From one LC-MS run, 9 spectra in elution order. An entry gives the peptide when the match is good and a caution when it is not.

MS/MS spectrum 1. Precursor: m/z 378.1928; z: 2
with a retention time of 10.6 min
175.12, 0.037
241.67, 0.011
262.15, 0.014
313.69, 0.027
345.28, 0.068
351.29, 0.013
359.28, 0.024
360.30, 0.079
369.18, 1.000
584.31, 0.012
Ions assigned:
175.12 y1
313.69 y6^2
345.28 y3
369.18 precursor-H2O^2
Sequence: EGSHGIR
Est. probability: 90%
Other possibilities: -

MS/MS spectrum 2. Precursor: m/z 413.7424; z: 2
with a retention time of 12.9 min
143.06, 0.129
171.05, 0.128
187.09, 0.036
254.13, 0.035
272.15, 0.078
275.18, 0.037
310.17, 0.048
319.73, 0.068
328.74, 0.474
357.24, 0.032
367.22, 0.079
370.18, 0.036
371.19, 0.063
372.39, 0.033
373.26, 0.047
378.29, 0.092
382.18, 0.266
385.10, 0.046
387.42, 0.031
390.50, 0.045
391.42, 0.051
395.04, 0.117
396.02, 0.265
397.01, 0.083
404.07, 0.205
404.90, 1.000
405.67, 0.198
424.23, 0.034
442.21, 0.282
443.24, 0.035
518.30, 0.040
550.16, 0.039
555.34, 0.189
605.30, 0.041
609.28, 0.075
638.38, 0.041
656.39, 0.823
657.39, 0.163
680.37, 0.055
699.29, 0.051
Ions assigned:
143.06 a2
171.05 b2
254.13 b3-H2O
272.15 b3
328.74 y6^2
357.24 a4
367.22 b4-H2O
371.19 y3
378.29 y7^2
385.10 b4
404.90 precursor-H2O^2
424.23 y4-H2O
442.21 y4
443.24 y4 isotope
555.34 y5
638.38 y6-H2O
656.39 y6
657.39 y6 isotope
680.37 b7
Sequence: AVTIASHK
Est. probability: 98%
Other possibilities: -

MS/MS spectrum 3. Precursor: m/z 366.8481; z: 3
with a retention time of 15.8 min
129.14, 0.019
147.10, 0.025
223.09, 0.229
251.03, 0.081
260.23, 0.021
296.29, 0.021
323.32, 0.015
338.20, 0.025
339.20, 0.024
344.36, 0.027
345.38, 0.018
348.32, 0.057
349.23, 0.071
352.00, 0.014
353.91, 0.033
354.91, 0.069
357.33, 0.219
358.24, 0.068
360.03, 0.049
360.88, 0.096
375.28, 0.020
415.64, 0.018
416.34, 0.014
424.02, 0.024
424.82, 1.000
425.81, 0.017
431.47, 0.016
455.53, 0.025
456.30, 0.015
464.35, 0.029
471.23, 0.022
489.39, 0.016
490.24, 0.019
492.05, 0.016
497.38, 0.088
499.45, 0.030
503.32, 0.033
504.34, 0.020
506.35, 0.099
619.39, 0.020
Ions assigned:
147.10 y1
223.09 a2
251.03 b2
357.33 y3-H2O
360.88 precursor-H2O^3
375.28 y3
424.82 y7^2
497.38 y8-H2O^2
506.35 y8^2
619.39 y5
Sequence: SYTKEDVEK
Est. probability: 90%
Other possibilities: -

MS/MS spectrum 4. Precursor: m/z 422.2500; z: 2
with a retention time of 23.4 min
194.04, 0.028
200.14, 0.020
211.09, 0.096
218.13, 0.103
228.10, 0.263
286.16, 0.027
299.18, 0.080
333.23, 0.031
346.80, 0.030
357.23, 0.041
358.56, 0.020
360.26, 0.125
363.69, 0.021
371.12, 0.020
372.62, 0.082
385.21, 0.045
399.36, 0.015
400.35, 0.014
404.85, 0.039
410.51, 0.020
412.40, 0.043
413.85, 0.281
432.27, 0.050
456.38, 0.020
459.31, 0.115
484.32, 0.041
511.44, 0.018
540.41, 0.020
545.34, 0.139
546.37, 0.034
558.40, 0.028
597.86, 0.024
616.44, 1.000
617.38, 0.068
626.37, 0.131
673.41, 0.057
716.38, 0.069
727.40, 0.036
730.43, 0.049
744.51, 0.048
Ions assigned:
211.09 b2-NH3
218.13 y2
228.10 b2
299.18 b3
333.23 y3
372.62 y7^2
412.40 b4
432.27 y4
545.34 y5
546.37 y5 isotope
616.44 y6
617.38 y6 isotope
626.37 b6
727.40 y7-NH3
744.51 y7
Sequence: VQALVDAK
Est. probability: 98%
Other possibilities: -

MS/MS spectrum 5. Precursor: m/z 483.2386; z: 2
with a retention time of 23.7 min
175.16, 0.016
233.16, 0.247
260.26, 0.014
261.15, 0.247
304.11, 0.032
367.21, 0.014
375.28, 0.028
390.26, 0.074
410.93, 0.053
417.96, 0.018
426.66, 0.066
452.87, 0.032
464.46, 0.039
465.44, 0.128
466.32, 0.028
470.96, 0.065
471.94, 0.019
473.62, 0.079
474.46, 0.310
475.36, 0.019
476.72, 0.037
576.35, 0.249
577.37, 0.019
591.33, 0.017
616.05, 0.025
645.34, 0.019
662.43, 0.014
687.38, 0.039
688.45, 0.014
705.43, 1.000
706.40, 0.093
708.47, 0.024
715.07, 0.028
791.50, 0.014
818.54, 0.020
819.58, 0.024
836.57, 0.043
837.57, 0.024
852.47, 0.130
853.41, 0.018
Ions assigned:
175.16 y1
233.16 a2
261.15 b2
304.11 y2
375.28 y3
390.26 b3
474.46 precursor-H2O^2
576.35 y5
577.37 y5 isotope
591.33 b5
662.43 b6
687.38 y6-H2O
705.43 y6
706.40 y6 isotope
852.47 y7
853.41 y7 isotope
Sequence: IFESNAER
Est. probability: 85%
Other possibilities: -

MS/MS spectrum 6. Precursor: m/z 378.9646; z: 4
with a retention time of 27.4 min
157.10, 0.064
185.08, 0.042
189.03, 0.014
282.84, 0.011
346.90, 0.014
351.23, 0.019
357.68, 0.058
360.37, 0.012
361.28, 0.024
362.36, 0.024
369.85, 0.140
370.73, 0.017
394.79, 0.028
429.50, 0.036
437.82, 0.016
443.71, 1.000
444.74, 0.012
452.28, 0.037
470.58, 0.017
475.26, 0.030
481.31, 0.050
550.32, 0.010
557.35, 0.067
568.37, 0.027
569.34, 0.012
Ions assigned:
185.08 b2
443.71 y8^2 or y12^3
557.35 b5
Sequence: LAEDKALAENAVLR
Est. probability: 65%
Other possibilities: -

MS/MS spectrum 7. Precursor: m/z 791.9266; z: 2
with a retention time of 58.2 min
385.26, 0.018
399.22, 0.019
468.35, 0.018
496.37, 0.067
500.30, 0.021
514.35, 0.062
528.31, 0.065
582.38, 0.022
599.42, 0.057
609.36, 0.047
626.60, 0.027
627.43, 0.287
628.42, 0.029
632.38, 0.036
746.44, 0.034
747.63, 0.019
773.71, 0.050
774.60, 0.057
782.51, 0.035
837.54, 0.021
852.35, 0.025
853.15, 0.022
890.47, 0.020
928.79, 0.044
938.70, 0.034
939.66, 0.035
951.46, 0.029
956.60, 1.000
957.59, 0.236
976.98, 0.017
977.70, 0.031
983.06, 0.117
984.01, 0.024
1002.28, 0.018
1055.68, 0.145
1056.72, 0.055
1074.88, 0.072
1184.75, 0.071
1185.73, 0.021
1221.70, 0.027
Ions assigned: none
Sequence: unknown

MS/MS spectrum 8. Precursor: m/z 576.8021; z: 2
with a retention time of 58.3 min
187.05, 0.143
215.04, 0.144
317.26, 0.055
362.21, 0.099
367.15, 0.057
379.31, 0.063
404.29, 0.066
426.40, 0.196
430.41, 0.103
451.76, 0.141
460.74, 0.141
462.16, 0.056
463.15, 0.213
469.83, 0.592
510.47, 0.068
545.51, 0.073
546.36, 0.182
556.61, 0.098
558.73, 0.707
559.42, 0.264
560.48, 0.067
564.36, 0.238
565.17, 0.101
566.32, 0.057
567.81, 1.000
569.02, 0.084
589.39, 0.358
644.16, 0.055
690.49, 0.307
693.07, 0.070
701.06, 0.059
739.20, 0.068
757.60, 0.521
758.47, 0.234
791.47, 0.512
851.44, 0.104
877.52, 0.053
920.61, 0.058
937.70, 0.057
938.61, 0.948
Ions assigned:
187.05 a2
215.04 b2
362.21 b3
379.31 y3
460.74 y8-H2O^2
463.15 b4
469.83 y8^2
510.47 y9-H2O^2
546.36 b5-H2O
564.36 b5
565.17 b5 isotope
567.81 precursor-H2O^2
589.39 y5
690.49 y6
791.47 y7
920.61 y8-H2O
938.61 y8
Sequence: DVFTTPITMK
Est. probability: 90%
Other possibilities: -

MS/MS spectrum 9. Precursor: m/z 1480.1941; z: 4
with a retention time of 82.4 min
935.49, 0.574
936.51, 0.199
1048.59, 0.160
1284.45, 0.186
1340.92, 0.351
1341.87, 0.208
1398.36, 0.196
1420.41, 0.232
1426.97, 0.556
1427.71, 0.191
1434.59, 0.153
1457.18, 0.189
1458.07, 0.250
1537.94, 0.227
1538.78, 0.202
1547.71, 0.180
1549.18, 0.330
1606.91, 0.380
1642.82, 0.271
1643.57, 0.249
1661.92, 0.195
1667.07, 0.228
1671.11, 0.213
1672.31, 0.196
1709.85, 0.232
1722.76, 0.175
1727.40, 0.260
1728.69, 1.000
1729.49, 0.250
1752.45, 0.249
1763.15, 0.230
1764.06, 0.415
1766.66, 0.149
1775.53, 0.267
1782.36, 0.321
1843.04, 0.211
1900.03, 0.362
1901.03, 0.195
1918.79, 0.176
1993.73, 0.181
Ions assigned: none
Sequence: no reliable match

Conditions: Sample details: medium: YCFA medium. Digest: trypsin. The technique used to fragment the peptides was CID. The fragment scans are low resolution (about ±0.5 m/z).